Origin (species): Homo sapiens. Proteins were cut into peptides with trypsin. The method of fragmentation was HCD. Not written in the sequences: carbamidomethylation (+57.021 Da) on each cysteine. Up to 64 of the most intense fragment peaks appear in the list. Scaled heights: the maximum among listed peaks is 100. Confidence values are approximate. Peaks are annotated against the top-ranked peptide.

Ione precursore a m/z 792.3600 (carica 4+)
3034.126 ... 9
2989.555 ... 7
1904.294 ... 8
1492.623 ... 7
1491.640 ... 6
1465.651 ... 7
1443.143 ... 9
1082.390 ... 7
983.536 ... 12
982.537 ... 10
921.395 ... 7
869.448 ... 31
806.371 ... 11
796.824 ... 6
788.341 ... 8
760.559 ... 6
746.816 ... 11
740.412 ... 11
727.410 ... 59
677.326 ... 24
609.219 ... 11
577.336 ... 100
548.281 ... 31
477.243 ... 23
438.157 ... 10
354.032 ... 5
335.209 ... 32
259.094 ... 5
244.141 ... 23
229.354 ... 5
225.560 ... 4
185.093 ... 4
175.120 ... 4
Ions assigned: 175.120 [y(1) +R]; 477.243 [y(4) +SQS]; 548.281 [y(5) +A]; 677.326 [y(6) +E]; 806.371 [y(7) +E]; 921.395 [y(8) +D]; 1491.640 [y(13)]; 740.412 [b(6)]; 869.448 [b(7) +E]; 982.537 [b(8) +L]; 244.141 [y(2)-H2O]; 788.341 [y(14)-NH3^2]; 983.536 [b(8)+i]
Plausible peptides:
1. LRVNQEELSENSSSTPSEEQDEEASQSR selected as M+1 | 85%
2. other | 15%
Modifications: none; Theoretical neutral mass: 3164.3978 Da; Intensity explained: 39%; Bond coverage: 10 of 27; Observed mass: 3165.411 Da (M+1 peak); Order taken from the database: L1-E6, S9-T15, P16-Q20, S25-S27